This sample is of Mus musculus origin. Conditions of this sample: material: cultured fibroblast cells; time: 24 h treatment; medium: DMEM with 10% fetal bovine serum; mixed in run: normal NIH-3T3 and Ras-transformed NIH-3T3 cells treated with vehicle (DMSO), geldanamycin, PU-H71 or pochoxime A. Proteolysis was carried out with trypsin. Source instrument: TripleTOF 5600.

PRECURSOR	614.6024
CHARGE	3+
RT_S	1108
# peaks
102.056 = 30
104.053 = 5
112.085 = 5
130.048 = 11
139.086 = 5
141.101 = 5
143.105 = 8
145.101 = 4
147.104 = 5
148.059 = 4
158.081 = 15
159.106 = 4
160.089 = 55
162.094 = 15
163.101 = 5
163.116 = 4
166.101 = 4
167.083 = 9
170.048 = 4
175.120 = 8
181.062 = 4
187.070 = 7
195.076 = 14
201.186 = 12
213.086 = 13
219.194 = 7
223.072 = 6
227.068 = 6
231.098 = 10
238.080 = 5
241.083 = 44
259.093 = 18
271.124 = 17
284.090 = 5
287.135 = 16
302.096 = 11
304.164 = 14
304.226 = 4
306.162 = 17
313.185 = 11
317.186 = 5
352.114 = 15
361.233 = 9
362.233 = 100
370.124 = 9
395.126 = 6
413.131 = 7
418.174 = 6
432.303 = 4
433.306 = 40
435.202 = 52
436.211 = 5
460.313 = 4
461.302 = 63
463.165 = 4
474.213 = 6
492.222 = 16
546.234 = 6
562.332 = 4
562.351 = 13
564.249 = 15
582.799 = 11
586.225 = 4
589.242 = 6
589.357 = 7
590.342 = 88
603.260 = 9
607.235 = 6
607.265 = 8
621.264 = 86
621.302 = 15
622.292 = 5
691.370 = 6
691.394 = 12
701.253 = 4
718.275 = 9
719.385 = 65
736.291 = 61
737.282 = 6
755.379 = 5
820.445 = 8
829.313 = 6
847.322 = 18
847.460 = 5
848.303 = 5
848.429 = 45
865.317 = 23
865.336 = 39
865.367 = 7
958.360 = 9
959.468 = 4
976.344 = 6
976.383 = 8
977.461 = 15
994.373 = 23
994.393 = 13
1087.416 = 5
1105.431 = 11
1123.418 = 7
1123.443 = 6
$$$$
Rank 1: [iTRAQ8plex]-GVEEEEEDGEMRE 0.99
Mods: an iTRAQ 8-plex tag on the N-terminus; Elemental formula: C66[13C]7H116N19[15N]O33S; Monoisotopic mass: 1840.7940 Da; Precursor error: -4.7 ppm; Cleavages seen: 12 of 12; Source protein: Small nuclear ribonucleoprotein F (Snrpf, P62307)
Interpreted peaks: Imm-E = 102.056; Imm-M = 104.053; Imm-R-NH3 = 112.085; y1-H2O = 130.048; y1 = 148.059; int. GE = 187.070; int. EE-CO = 231.098; int. EE-H2O = 241.083; int. EE = 259.093; int. EDG-H2O = 284.090; y2-NH3 = 287.135; int. EDG = 302.096; y2 = 304.164; b1 = 362.233; y3-NH3 = 418.174; a2 = 433.306; y3 = 435.202; b2 = 461.302; int. GEMR = 474.213; y4-H2O = 546.234; a3 = 562.351; y4 = 564.249; b3 = 590.342; y5-H2O = 603.260; y5 = 621.264; a4 = 691.394; y6-H2O = 718.275; b4 = 719.385; y6 = 736.291; y7-H2O = 847.322; y7-NH3 = 848.303; b5 = 848.429; y7 = 865.336; b6-H2O = 959.468; b6 = 977.461; y8 = 994.373; y9 = 1123.418